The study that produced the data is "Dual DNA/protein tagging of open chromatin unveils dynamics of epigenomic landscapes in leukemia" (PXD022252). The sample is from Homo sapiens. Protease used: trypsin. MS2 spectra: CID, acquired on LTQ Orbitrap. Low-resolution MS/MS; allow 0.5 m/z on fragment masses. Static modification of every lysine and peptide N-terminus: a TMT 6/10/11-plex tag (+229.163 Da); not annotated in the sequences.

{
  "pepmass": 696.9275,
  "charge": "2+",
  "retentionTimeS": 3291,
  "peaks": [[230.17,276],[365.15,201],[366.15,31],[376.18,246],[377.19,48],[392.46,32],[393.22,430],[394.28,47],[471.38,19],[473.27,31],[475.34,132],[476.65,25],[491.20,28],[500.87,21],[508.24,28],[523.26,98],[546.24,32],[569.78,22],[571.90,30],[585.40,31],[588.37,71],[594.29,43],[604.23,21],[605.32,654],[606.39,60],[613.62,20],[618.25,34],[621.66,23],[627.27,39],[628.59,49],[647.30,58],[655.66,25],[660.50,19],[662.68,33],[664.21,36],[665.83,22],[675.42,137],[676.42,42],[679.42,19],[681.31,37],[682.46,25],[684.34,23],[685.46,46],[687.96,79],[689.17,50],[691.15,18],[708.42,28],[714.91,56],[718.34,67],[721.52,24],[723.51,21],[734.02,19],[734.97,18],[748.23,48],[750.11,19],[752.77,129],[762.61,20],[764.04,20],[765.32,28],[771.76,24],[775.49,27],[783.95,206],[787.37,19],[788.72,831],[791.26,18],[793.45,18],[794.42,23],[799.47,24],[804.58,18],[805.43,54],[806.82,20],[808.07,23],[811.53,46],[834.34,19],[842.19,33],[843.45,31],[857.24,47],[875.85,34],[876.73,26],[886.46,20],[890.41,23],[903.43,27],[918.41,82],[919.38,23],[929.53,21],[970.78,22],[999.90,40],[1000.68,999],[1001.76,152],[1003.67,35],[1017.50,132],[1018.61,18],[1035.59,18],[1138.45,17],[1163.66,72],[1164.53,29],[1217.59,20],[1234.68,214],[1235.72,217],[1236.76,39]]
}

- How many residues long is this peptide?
  A total of 8 residues.

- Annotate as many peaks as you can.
  376.18	y1
475.34	y2
588.37	y3
675.42	y4
788.72	y5
1000.68	y7
393.22	b1
605.32	b3
718.34	b4
805.43	b5
918.41	b6
1017.50	b7
787.37	b5-18
365.15	a1
377.19	y1 isotope
394.28	b1 isotope
606.39	b3 isotope
676.42	y4 isotope
919.38	b6 isotope
1001.76	y7 isotope
1018.61	b7 isotope

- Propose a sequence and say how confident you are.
  YPDLSLVK (99%)